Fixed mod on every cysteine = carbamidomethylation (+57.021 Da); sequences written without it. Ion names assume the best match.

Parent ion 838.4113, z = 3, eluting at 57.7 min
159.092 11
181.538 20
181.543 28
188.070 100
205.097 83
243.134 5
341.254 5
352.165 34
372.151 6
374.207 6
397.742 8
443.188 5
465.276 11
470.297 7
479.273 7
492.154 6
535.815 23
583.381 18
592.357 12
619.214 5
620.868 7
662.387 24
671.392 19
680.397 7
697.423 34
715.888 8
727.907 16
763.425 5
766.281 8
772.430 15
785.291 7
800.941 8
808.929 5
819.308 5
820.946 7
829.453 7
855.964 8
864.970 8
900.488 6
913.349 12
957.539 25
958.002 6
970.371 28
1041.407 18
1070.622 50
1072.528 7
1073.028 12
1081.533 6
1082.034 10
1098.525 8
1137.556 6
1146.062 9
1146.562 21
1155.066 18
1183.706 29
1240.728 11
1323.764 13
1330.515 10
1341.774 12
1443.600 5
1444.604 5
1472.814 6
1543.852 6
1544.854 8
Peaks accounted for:
imm W	159.092
y1	205.097
internal IE	243.134
b3	341.254
y2	352.165
internal PYL	374.207
b7++	397.742
b4	470.297
b8++	479.273
b9++	535.815
b5	583.381
b10++	592.357
b11++	620.868
b12-H2O++	662.387
b12++	671.392
b6-NH3	680.397
b6	697.423
b13-H2O++	727.907
b14-H2O++	763.425
b14++	772.430
y6	785.291
b15++	800.941
b16-NH3++	820.946
b16++	829.453
b17-H2O++	855.964
b17++	864.970
b18++	900.488
y8	913.349
b8	957.539
b19++	958.002
y9	970.371
y10	1041.407
b9	1070.622
b21-H2O++	1072.528
b21-NH3++	1073.028
b21++	1081.533
b21++ M+1	1082.034
b22-H2O++	1146.062
b22-NH3++	1146.562
b22++	1155.066
b10	1183.706
b11	1240.728
b12-H2O	1323.764
y13	1330.515
b12	1341.774
y14	1443.600
y14 M+1	1444.604
b13	1472.814
b14	1543.852
b14 M+1	1544.854
Shortlist:
1) KVIEINPYLLGTMAGGAADCSFW	99%
Modifications: only the fixed ones | Formula: C114H173N27O33S2 | Theoretical neutral mass: 2512.2131 Da | Precursor mass error: -0.4 ppm | Backbone bonds with an ion: 19 of 22 | Protein match: Proteasome subunit beta type-5 (PSMB5, P28074) | Position in protein: 92-114 | Taxon: Homo sapiens | Precursor neutral mass: 2512.212 Da

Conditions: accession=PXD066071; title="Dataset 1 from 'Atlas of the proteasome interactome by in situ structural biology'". Species of origin: Homo sapiens. Recorded for this sample: treatment: in situ SDA crosslinking with UV; fraction: SEC fraction 6. The proteins underwent trypsin digestion. The instrument was Orbitrap Eclipse.